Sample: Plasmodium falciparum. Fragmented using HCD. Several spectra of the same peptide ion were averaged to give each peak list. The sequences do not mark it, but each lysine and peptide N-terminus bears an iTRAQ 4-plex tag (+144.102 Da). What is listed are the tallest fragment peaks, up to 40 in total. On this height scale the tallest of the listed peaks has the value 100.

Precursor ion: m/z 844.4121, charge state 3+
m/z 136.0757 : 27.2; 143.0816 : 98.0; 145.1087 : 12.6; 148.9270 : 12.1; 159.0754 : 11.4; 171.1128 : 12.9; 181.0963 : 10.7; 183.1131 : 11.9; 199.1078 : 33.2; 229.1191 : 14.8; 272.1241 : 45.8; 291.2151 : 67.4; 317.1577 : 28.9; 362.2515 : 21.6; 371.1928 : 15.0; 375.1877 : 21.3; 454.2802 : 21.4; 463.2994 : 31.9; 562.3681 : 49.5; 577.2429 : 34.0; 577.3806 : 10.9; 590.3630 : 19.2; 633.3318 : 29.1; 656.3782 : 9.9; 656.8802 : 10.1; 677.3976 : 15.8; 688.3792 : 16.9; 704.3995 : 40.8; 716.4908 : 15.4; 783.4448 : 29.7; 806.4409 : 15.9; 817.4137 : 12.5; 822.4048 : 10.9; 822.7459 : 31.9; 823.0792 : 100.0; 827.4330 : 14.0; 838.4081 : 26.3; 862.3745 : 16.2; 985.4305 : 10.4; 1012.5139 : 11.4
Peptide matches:
  GDMELGDM[Oxidation]DKESLEDVTAK, firm
Monoisotopic mass: 2530.2144 Da | Share of listed intensity explained: 46% | Bonds covered: 10 of 18 | Residues whose order the peaks leave open: G1-D2, M3-E4, L5-D7, M8-D9, K10-L13
What each peak is: cleaved tag at 145.1087 | y1 at 291.2151 | b2 at 317.1577 | y2 at 362.2515 | y3 at 463.2994 | y4 at 562.3681 | b4 at 577.2429 | y5 at 677.3976 | y10(2+) at 704.3995 | y6 at 806.4409 | p-CH4SO(3+) at 823.0792 | p-H2O(3+) at 838.4081 | b7 at 862.3745 | b15(2+) at 985.4305